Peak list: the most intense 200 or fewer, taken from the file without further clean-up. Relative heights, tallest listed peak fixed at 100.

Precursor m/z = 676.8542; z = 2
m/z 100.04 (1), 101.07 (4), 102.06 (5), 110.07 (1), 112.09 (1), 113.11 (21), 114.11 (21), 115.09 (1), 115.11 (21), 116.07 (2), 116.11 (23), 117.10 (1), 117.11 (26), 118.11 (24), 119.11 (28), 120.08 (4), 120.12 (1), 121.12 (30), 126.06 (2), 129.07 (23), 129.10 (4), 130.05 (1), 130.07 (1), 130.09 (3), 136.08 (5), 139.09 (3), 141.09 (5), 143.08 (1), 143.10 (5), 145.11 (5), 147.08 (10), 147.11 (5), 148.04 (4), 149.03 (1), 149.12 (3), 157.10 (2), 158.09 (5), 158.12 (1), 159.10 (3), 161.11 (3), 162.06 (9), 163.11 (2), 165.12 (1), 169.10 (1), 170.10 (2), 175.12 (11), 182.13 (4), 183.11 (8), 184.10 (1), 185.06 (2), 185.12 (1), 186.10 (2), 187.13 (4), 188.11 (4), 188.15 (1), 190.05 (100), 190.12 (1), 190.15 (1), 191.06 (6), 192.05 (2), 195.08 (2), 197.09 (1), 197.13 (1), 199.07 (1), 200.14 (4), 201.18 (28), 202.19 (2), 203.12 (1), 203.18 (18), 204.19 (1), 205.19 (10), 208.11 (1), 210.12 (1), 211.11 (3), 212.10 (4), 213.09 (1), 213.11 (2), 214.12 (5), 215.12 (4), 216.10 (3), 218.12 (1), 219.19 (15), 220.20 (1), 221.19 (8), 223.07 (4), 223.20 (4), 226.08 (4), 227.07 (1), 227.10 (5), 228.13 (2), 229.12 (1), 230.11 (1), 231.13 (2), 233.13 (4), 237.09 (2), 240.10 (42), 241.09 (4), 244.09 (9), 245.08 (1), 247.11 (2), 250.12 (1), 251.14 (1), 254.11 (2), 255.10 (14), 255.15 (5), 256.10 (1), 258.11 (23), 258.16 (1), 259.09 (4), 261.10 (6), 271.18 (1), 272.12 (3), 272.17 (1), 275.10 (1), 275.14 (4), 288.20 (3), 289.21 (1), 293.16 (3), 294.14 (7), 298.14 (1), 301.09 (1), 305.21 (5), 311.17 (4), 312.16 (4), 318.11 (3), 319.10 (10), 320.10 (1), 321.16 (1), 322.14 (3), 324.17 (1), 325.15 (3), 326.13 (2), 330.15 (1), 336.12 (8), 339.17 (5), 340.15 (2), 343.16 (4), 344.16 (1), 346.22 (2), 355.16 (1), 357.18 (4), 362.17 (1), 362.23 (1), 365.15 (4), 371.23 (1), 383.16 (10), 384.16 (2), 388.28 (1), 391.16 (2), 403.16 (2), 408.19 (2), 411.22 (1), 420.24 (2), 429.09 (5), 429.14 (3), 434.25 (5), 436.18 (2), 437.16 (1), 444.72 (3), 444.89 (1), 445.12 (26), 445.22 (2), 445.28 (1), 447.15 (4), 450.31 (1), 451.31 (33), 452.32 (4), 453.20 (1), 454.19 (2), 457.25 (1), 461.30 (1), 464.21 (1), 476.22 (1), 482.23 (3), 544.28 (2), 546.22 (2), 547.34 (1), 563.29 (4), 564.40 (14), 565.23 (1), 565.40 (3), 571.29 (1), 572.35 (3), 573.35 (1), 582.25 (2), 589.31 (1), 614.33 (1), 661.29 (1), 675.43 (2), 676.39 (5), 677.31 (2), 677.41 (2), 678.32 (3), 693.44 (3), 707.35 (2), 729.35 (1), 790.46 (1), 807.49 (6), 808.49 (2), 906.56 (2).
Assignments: 451.31 -> y1, 564.40 -> y2, 693.44 -> y3, 807.49 -> y4, 906.56 -> y5, 190.05 -> b1, 319.10 -> b2, 447.15 -> b3, 546.22 -> b4, 675.43 -> y3-H2O, 790.46 -> y4-NH3, 255.10 -> b2-CH4SO, 301.09 -> b2-H2O, 383.16 -> b3-CH4SO, 429.14 -> b3-H2O, 482.23 -> b4-CH4SO, 162.06 -> a1, 325.15 -> int. VNE-H2O, 339.17 -> int. EQV-H2O, 343.16 -> int. VNE, 357.18 -> int. EQV, 101.07 -> immonium Q, 102.06 -> immonium E, 305.21 -> cleaved tag, 113.11 -> tag reporter, 114.11 -> tag reporter, 115.11 -> tag reporter, 116.11 -> tag reporter, 117.10 -> tag reporter, 117.11 -> tag reporter, 118.11 -> tag reporter, 119.11 -> tag reporter, 120.12 -> tag reporter, 121.12 -> tag reporter, 191.06 -> b1 isotope, 256.10 -> b2-CH4SO isotope, 320.10 -> b2 isotope, 344.16 -> int. VNE isotope, 384.16 -> b3-CH4SO isotope, 452.32 -> y1 isotope, 565.40 -> y2 isotope, 808.49 -> y4 isotope
ID: [+42.0106]-M[+15.9949]EQVNELK[+304.2054] (very strong)
Mods: acetylation on the N-terminus, oxidation on M1 and an iTRAQ 8-plex tag on K8
Calculated mass: 1351.6960 Da
Precursor error: -1.6 ppm
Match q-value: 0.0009
Precursor neutral mass: 1351.694 Da
Residues whose order the peaks leave open: none

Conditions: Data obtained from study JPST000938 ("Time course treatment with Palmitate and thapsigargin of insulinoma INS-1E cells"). The biological material was derived from Rattus rattus. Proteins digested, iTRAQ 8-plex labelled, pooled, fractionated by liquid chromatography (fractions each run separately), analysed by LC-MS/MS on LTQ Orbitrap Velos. Experimental condition: material: INS-1E insulinoma cells; strain: INS-1E. The protein sample was treated with trypsin for digestion. MS/MS on LTQ Orbitrap Velos, fragmentation by HCD.